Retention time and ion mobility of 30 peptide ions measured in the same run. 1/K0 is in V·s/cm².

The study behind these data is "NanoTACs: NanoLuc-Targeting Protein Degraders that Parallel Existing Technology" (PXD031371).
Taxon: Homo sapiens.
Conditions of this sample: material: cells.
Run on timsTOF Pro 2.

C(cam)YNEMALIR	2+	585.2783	65.7	0.883
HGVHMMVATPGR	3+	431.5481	38.9	0.779
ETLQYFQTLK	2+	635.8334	75.2	0.930
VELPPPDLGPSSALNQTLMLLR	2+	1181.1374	111.3	1.287
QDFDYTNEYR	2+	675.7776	57.2	0.936
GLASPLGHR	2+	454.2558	37.4	0.794
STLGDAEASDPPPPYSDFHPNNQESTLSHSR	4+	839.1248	68.6	0.953
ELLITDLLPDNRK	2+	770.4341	93.2	1.037
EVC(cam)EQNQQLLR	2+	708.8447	46.1	0.934
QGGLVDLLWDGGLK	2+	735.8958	106.4	0.999
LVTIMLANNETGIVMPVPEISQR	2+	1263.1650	107.2	1.279
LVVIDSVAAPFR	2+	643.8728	90.7	0.928
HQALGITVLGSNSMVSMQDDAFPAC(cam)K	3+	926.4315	94.6	1.015
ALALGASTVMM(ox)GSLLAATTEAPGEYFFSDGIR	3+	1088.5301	114.9	1.225
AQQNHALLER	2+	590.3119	14.4	0.889
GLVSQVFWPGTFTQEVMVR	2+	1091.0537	109.2	1.184
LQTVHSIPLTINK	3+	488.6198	63.4	0.728
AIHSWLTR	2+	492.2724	46.0	0.841
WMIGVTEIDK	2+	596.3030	84.9	0.892
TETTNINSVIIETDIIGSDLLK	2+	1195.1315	113.1	1.283
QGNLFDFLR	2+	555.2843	98.2	0.859
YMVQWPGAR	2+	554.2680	71.0	0.849
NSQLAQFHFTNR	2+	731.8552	57.1	0.989
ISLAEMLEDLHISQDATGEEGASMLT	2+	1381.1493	114.6	1.386
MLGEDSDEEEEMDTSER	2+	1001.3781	60.1	1.082
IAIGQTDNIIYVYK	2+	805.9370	88.0	1.065
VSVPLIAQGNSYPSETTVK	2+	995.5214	80.7	1.196
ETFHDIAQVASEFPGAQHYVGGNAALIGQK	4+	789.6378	96.3	1.002
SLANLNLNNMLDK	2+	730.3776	90.1	0.996
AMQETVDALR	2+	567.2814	52.4	0.866